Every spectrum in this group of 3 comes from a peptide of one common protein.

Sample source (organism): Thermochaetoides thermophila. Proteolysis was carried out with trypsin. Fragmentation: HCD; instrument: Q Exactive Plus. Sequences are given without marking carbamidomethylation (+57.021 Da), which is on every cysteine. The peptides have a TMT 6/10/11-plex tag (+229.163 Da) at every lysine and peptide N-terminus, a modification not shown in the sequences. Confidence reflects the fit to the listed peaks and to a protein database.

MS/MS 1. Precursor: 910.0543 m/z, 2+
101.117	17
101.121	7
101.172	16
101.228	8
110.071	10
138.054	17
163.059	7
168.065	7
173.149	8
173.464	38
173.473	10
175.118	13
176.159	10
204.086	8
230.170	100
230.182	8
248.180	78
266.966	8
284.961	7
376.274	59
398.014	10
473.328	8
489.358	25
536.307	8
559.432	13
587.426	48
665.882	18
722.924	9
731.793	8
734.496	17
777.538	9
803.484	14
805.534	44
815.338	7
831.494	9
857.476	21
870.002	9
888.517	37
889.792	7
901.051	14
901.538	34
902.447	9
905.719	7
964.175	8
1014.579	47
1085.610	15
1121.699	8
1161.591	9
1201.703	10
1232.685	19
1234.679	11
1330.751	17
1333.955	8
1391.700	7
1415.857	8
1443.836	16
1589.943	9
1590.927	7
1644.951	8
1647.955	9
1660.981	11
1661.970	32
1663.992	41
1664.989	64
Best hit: KFAPNANEIK (very strong, 99%)
Fragment matches: y1 +K = 376.27, y2 +I = 489.36, y5 +ANE = 803.48, y7 +PN = 1014.58, y8 +A = 1085.61, y9 +F = 1232.69, b1 +K = 587.43, b2 +F = 734.50, b3 +A = 805.53, b7 = 1201.70, b8 +E = 1330.75, b8^2 = 665.88, b9 +I = 1443.84, a1 = 559.43, a3 = 777.54, precursor-H2O^2 = 901.05, precursor-NH3^2 = 901.54, whole tag = 230.17

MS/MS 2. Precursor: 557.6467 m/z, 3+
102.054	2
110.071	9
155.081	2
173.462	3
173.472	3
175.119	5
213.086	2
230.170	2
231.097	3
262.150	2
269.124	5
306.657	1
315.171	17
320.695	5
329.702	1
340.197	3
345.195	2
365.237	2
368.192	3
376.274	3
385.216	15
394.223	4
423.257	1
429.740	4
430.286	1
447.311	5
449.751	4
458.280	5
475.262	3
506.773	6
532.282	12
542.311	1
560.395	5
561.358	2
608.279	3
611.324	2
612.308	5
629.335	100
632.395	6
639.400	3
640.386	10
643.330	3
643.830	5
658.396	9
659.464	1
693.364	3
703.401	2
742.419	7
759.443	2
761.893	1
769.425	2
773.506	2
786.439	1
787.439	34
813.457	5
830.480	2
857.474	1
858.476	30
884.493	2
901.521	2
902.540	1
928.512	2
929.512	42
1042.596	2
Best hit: DLVTEAAIPGNVSR (very strong, 99%)
Fragment matches: y1 +R = 175.12, y2 +S = 262.15, y4 +NV = 475.26, y5 +G = 532.28, y6 +P = 629.34, y6^2 = 315.17, y7 +I = 742.42, y8 +A = 813.46, y9 +A = 884.49, b1 +D = 345.20, b2 +L = 458.28, b4 +VT = 658.40, b5 +E = 787.44, b6 +A = 858.48, b7 +A = 929.51, b8 +I = 1042.60, y6-H2O = 611.32, y6-NH3 = 612.31, y6-NH3^2 = 306.66, b4-H2O = 640.39, b5-H2O = 769.43, a2 = 430.29, a5 = 759.44, a6 = 830.48, a7 = 901.52, internal PG = 155.08, internal TE-H2O = 213.09, internal TE = 231.10, internal PGN = 269.12, internal PGNV = 368.19, imm. E = 102.05, whole tag = 230.17

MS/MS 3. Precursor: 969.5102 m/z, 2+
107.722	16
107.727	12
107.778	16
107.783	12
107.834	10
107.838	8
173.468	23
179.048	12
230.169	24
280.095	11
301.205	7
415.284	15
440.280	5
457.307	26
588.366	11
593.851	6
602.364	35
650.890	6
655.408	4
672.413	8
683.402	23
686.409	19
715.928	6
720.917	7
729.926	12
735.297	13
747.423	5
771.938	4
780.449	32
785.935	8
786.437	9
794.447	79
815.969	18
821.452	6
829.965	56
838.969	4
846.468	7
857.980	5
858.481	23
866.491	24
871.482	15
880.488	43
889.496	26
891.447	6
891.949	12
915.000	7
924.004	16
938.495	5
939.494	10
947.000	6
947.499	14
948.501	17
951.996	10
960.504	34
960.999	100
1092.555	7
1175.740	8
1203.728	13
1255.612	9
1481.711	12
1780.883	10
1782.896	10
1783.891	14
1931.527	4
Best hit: ARPEYKPASEATC (very strong, 99%)
Fragment matches: y1 +C = 179.05, y2 +T = 280.10, y7 = 735.30, y8 +K = 1092.56, y9 +Y = 1255.61, y11 +PE = 1481.71, b1 +A = 301.21, b2 +R = 457.31, b4 +PE = 683.40, b5 +Y = 846.47, b6 +K = 1203.73, b6^2 = 602.36, b7^2 +P = 650.89, b8^2 +A = 686.41, b9^2 +S = 729.93, b10^2 +E = 794.45, b11^2 +A = 829.97, b12^2 +T = 880.49, b2-NH3 = 440.28, b6-NH3^2 = 593.85, b9-H2O^2 = 720.92, b10-NH3^2 = 785.94, b11-NH3^2 = 821.45, b12-H2O^2 = 871.48, a4 = 655.41, precursor-H2O^2 = 960.50, precursor-NH3^2 = 961.00, internal PEYK = 747.42, whole tag = 230.17, b10-NH3^2 isotope = 786.44

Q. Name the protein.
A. RNA helicase (CTHT_0052410, G0SDN5, Chaetomium thermophilum).

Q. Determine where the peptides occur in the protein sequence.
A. DLVTEAAIPGNVSR (272-285), KFAPNANEIK (366-375), ARPEYKPASEATC (568-580).

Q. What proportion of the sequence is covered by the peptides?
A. 37 of 580 amino acid residues (6%).